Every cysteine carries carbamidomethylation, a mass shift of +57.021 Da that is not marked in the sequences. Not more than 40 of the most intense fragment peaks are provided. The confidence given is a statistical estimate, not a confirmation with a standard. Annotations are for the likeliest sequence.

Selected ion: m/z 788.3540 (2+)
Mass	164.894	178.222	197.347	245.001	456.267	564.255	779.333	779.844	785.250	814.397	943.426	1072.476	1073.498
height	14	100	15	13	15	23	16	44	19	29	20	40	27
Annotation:
564.255  y4
814.397  y6 +HL
943.426  y7 +E
1072.476  y8 +E
779.333  parent-H2O++
779.844  parent-NH3++
Sequence: CTK(gg)EEHLCTQR (confidence 90%)
PTMs: a diglycine remnant of ubiquitin on K3
Theoretical neutral mass: 1574.6930 Da
Error: +0.3 ppm
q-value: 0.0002
Taxon: Homo sapiens

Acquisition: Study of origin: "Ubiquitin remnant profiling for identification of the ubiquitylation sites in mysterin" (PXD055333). Sample species: Homo sapiens. Proteins were cut into peptides with trypsin. Acquired on Orbitrap Fusion Lumos with HCD.